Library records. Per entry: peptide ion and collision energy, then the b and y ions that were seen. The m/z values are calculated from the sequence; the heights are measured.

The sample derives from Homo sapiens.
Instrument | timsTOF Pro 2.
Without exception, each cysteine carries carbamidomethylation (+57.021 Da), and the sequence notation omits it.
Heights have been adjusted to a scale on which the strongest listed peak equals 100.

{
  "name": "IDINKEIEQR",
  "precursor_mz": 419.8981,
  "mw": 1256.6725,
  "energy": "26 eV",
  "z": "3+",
  "mz": [303.18, 432.22, 545.30, 572.80, 674.35, 713.38, 802.44],
  "I": [46, 100, 66, 95, 61, 78, 26],
  "ion": ["y2", "y3", "y4", "y9^2", "y5", "b6", "y6"]
}

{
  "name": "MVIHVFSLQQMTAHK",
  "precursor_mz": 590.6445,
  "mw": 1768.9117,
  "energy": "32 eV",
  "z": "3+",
  "mz": [355.21, 456.26, 481.26, 528.29, 580.33, 587.30, 715.36, 727.40, 770.41, 814.43, 819.94, 843.41, 1055.57],
  "I": [43, 47, 34, 56, 98, 79, 56, 54, 100, 56, 30, 31, 60],
  "ion": ["y3", "y4", "b4", "b9^2", "b5", "y5", "y6", "b6", "y13^2", "b7", "y14^2", "y7", "b9"]
}

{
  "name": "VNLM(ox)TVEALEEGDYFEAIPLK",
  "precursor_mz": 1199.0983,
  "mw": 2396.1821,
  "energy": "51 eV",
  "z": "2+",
  "mz": [357.25, 470.33, 474.24, 575.29, 674.35, 803.40, 874.43, 980.55, 987.52, 1116.56, 1152.59, 1281.64, 1302.62],
  "I": [100, 49, 46, 34, 47, 19, 20, 15, 36, 5, 46, 7, 12],
  "ion": ["y3", "y4", "b4", "b5", "b6", "b7", "b8", "y8", "b9", "b10", "y10", "y11", "b12"]
}

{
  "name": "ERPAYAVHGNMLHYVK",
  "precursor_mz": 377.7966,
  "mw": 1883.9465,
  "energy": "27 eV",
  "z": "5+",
  "mz": [286.15, 409.24, 452.74, 454.24, 546.30, 548.27, 549.78, 613.79, 659.39, 670.33, 688.34, 787.41, 790.43, 800.41, 904.47, 961.49, 1098.55],
  "I": [49, 31, 61, 100, 51, 60, 40, 87, 21, 37, 30, 43, 47, 6, 31, 26, 44],
  "ion": ["b2", "y3", "y7^2", "b4", "y4", "b10^2", "y9^2", "b11^2", "y5", "b12^2", "b6", "b7", "y6", "y14^2", "y7", "y8", "y9"]
}

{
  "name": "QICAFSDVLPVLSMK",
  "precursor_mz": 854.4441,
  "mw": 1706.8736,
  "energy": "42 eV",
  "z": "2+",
  "mz": [242.15, 278.15, 365.19, 402.18, 473.22, 478.27, 577.34, 620.29, 674.39, 707.32, 787.47, 822.35, 886.54, 921.41, 1001.57, 1034.50, 1088.60, 1131.55, 1235.67, 1306.71, 1466.74],
  "I": [92, 31, 76, 100, 63, 45, 49, 35, 63, 49, 49, 31, 40, 23, 72, 39, 68, 5, 11, 46, 12],
  "ion": ["b2", "y2", "y3", "b3", "b4", "y4", "y5", "b5", "y6", "b6", "y7", "b7", "y8", "b8", "y9", "b9", "y10", "b10", "y11", "y12", "y13"]
}

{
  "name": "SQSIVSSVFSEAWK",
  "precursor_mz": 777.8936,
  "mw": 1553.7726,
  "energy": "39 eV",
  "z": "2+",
  "mz": [216.10, 303.13, 333.19, 404.23, 416.21, 515.28, 620.30, 689.35, 767.37, 788.41, 866.44, 935.48, 953.47, 1040.50, 1139.57, 1252.66, 1339.69],
  "I": [71, 62, 81, 20, 100, 58, 54, 46, 29, 97, 31, 6, 39, 43, 84, 20, 34],
  "ion": ["b2", "b3", "y2", "y3", "b4", "b5", "y5", "b7", "y6", "b8", "y7", "b9", "y8", "y9", "y10", "y11", "y12"]
}

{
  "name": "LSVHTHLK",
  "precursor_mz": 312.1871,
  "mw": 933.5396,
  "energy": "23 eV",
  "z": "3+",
  "mz": [338.18, 397.26, 411.24, 498.30, 635.36, 675.36],
  "I": [80, 57, 61, 45, 100, 54],
  "ion": ["b6^2", "y3", "y7^2", "y4", "y5", "b6"]
}

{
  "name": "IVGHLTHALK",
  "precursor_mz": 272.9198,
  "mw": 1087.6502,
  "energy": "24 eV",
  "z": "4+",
  "mz": [234.65, 260.20, 311.19, 331.23, 407.24, 468.29, 569.34, 682.42, 829.47],
  "I": [100, 87, 7, 55, 92, 36, 69, 40, 7],
  "ion": ["y4^2", "y2", "b6^2", "y3", "b4", "y4", "y5", "y6", "b8"]
}

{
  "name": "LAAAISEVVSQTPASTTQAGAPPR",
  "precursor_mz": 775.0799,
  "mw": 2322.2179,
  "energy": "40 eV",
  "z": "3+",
  "mz": [256.17, 327.20, 369.22, 399.22, 440.26, 440.29, 449.74, 497.28, 527.32, 568.32, 577.30, 627.83, 656.36, 696.38, 755.43, 797.43, 834.44, 854.50, 898.47, 941.53, 942.48, 985.51, 1056.54, 1069.59, 1153.60, 1170.64, 1254.64, 1382.70, 1469.73, 1568.80],
  "I": [40, 40, 44, 25, 13, 77, 83, 49, 39, 25, 100, 54, 13, 83, 42, 54, 40, 27, 33, 22, 46, 47, 23, 4, 65, 21, 4, 28, 9, 4],
  "ion": ["b3", "b4", "y3", "y8^2", "y4", "b5", "y9^2", "y5", "b6", "y6", "y12^2", "y13^2", "b7", "y7", "b8", "y8", "y17^2", "b9", "y9", "b10", "y19^2", "y10", "y11", "b11", "y12", "b12", "y13", "y14", "y15", "y16"]
}

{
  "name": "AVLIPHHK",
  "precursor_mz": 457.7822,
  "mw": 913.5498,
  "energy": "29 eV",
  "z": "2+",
  "mz": [284.17, 421.23, 518.28, 631.37, 744.45],
  "I": [45, 100, 68, 43, 48],
  "ion": ["y2", "y3", "y4", "y5", "y6"]
}

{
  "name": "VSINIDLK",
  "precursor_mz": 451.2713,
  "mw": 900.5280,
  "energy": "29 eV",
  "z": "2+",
  "mz": [260.20, 375.22, 488.31, 602.35, 715.43, 802.47],
  "I": [17, 35, 8, 27, 33, 100],
  "ion": ["y2", "y3", "y4", "y5", "y6", "y7"]
}

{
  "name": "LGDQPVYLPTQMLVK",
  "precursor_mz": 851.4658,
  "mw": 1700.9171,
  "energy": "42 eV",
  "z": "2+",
  "mz": [286.14, 359.27, 414.20, 490.31, 511.25, 610.32, 618.36, 719.41, 773.38, 816.46, 886.47, 929.55, 1084.57, 1092.61, 1191.68, 1288.73],
  "I": [28, 36, 100, 38, 45, 37, 15, 29, 50, 71, 28, 62, 19, 38, 26, 29],
  "ion": ["b3", "y3", "b4", "y4", "b5", "b6", "y5", "y6", "b7", "y7", "b8", "y8", "b10", "y9", "y10", "y11"]
}